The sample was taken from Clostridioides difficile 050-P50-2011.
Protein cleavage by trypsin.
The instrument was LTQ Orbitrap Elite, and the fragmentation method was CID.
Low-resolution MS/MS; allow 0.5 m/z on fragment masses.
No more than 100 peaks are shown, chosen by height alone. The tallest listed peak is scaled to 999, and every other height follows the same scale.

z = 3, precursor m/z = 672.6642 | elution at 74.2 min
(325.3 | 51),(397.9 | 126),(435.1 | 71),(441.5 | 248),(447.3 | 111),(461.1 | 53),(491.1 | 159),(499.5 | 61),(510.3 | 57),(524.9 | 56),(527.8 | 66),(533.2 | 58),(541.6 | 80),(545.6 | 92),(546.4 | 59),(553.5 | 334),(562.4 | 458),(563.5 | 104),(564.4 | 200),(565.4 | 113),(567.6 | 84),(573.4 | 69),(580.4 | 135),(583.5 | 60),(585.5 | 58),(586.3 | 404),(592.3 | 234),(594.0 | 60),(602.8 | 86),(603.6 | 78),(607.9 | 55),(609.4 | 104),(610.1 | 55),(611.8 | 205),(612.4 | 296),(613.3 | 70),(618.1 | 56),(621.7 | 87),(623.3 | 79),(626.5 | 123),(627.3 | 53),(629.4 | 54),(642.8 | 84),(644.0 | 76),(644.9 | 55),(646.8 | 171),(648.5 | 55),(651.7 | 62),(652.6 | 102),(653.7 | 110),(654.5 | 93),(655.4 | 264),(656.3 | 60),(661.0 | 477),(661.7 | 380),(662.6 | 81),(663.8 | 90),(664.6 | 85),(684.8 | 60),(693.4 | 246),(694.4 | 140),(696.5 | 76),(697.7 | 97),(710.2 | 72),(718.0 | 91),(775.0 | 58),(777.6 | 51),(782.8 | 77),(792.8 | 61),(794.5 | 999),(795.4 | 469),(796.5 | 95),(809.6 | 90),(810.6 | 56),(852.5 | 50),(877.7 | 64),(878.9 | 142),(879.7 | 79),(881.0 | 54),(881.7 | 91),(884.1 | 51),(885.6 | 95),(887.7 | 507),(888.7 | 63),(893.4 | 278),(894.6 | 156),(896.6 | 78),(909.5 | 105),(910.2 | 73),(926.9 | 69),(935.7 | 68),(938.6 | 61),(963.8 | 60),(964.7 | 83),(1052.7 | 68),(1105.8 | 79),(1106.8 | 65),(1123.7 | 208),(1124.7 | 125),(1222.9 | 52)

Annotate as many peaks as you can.
397.9	y7++
447.3	y8++
553.5	b10-H2O++
562.4	b10++
564.4	y5
611.8	b11++
661.0	y12++
693.4	y6
694.4	y6 isotope
696.5	b6
718.0	b13-H2O++
794.5	y7
795.4	y7 isotope
809.6	b7
810.6	b7 isotope
887.7	y16++
893.4	y8
894.6	y8 isotope
938.6	b8
964.7	y9
1052.7	b9
1123.7	b10
1124.7	b10 isotope
1222.9	b11

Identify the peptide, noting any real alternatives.
ELPLNEIENAVTEENSSK, 99%

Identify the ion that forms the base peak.
m/z 794.5 = y7; the last 7 residues (TEENSSK), charge 1+.

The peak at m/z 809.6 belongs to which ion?
The peak at m/z 809.6 is assigned to b7, which represents the first 7 residues (ELPLNEI), charge 1+.

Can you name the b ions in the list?
b6, b7, b8, b9, b10 and b11.

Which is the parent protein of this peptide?
ATP-dependent zinc metalloprotease FtsH (ftsH, A0A9P3YRT0), residues 604 to 621; the same sequence is also encoded elsewhere (other genes: 2).